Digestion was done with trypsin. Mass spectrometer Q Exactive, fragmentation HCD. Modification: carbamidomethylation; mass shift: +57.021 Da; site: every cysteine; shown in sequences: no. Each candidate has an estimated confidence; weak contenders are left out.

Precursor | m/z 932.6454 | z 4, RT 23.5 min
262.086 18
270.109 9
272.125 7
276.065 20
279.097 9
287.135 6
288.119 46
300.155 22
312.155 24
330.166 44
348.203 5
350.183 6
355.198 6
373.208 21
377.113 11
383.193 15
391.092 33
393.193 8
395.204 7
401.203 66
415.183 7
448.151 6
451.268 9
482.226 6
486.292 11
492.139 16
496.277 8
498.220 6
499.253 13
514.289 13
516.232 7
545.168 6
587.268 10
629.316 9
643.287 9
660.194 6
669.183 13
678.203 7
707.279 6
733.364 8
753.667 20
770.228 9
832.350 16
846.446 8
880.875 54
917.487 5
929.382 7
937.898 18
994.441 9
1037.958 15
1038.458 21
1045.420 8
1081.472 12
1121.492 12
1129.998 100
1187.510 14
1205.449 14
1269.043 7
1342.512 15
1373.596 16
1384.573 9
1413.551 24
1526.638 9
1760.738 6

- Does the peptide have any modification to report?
  The answer is no.

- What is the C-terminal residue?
  R, that is, arginine.

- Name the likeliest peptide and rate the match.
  {"LTDAIDATCDDYDPSSINPHIAHCCNQSYSMR": 0.99}

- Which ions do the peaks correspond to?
  y3 393.193; y5 643.287; y8 1045.420; y9 1205.449; y10 1342.512; y11 1413.551; y11++ 707.279; y12 1526.638; y13++ 832.350; y14 1760.738; y14++ 880.875; y15++ 937.898; y16++ 994.441; y17++ 1037.958; y18++ 1081.472; y19++ 1129.998; y19+++ 753.667; y20++ 1187.510; y21++ 1269.043; b3 330.166; b4 401.203; b5 514.289; b6 629.316; y15-NH3++ 929.382; y19-NH3++ 1121.492; b3-H2O 312.155; b4-H2O 383.193; b5-H2O 496.277; a4 373.208; a5 486.292; internal-TC 262.086; internal-TDA-H2O 270.109; internal-PSS 272.125; internal-CD 276.065; internal-DY 279.097; internal-TDA 288.119; internal-DAI 300.155; internal-PHI 348.203; internal-TCD 377.113; internal-CDD 391.092; internal-DAID 415.183; internal-DATC 448.151; internal-TCDD 492.139; internal-PSSIN 499.253; y17++ 13C 1038.458

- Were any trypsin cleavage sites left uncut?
  None.